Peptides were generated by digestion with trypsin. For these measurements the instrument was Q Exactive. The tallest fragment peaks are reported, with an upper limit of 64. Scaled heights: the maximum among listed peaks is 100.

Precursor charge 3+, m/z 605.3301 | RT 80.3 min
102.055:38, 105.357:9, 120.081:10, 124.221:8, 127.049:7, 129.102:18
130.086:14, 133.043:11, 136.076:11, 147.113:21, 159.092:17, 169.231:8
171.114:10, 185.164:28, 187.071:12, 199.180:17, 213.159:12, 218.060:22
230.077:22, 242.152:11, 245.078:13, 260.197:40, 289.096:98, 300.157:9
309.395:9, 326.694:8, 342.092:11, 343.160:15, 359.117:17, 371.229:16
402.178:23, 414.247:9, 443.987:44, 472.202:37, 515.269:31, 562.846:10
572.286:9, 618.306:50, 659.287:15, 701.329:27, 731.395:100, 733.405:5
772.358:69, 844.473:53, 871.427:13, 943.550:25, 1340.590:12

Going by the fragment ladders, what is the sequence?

Precursor neutral mass is 1812.968 Da (m/z 605.3301, charge state 3+).

From a start of water plus a proton (19.018), the y ions read from the C-terminal end:
y1 147.113: +128.095 = K
y2 260.197: +113.084 = L/I
y? 618.306: +358.109 = an open gap
y? 731.395: +113.089 = L/I
y? 844.473: +113.078 = L/I
y? 943.550: +99.077 = V
Remainder from the last y ion to MH+: 870.43 = an open gap

b fragments, read from the N-terminus, starting with one proton (1.007):
b2 218.060: +217.053 = maybe C(+57.02) + G; order not shown
b3 289.096: +71.036 = A
b4 402.178: +113.082 = L/I
b5 515.269: +113.091 = L/I
b6 572.286: +57.017 = G
b7 701.329: +129.043 = E
b8 772.358: +71.029 = A
b9 871.427: +99.069 = V

Result: (217.053 Da)ALLGEAVVLL(358.109 Da)LK, incomplete where a mass is shown. L = Leu or Ile.

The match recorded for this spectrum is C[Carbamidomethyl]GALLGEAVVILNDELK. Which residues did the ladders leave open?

C[Carbamidomethyl]G weighs 217.052, for the gap of 217.053.
NDE weighs 358.112, for the gap of 358.109.
The whole peptide comes to 1812.966 Da, against 1812.968 measured.

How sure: 0.99
Assigned peaks: y(6)+ 731.40, b(3)+ 289.10, b(8)+ 772.36, y(7)+ 844.47, y(5)+ 618.31, y(2)+ 260.20, immonium E 102.06, int. LNDE 472.20, b(5)+ 515.27, int. VI-CO 185.16, b(7)+ 701.33, y(8)+ 943.55, b(4)+ 402.18, b(2)+ 218.06, int. ND 230.08, y(1)+ 147.11, y(1)-H2O+ 129.10, int. NDE 359.12, y(3)-H2O+ 371.23, int. LND 343.16, y(1)-NH3+ 130.09, b(9)+ 871.43, int. DE 245.08, int. VI 213.16, int. GE 187.07, a(1)+ 133.04, int. GAL 242.15, int. LG 171.11, b(6)+ 572.29, int. LGE 300.16